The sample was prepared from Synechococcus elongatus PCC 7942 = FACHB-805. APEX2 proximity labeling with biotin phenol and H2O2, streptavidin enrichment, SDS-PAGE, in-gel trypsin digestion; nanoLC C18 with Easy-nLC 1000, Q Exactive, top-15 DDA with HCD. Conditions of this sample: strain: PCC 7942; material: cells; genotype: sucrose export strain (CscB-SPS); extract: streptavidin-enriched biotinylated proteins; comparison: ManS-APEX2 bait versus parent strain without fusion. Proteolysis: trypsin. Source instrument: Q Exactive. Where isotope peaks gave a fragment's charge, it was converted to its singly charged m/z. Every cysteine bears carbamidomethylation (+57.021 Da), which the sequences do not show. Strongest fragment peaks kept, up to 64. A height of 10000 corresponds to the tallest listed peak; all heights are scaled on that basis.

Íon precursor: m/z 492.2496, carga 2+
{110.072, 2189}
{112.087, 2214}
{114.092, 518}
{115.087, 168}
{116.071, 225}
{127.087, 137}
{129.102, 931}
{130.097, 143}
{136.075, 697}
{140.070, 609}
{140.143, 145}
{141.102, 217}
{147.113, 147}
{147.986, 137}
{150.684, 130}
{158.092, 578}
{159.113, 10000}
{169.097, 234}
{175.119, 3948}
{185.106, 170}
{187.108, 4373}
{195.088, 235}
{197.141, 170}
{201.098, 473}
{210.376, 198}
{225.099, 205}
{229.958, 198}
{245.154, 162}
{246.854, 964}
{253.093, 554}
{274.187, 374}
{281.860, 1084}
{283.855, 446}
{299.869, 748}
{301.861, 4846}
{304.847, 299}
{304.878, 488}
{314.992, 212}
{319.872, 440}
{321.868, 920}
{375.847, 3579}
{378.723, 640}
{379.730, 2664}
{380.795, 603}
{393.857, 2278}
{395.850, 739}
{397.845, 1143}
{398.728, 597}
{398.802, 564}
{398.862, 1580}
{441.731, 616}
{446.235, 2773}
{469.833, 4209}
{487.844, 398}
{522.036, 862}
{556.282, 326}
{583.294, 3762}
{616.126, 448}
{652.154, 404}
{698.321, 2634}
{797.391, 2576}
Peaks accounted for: immonium H at 110.072, immonium R-NH3 at 112.087, y1-NH3 at 158.092, a2 at 159.113, b2-H2O at 169.097, y1 at 175.119, b2 at 187.108, internal HG at 195.088, internal DH-CO at 225.099, internal DH at 253.093, y4 at 446.235, y5 at 583.294, y6 at 698.321, y7 at 797.391
Interpretation: SVVDHGVDR [98%]
Mods: none
Formula: C40H66N14O15
Monoisotopic mass: 982.4832 Da
Error: +1.5 ppm
Cleavages seen: 5 of 8
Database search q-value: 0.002
Protein: Geranylgeranyl reductase (Synpcc7942_0508, Q31QX9)
Taxon: Synechococcus elongatus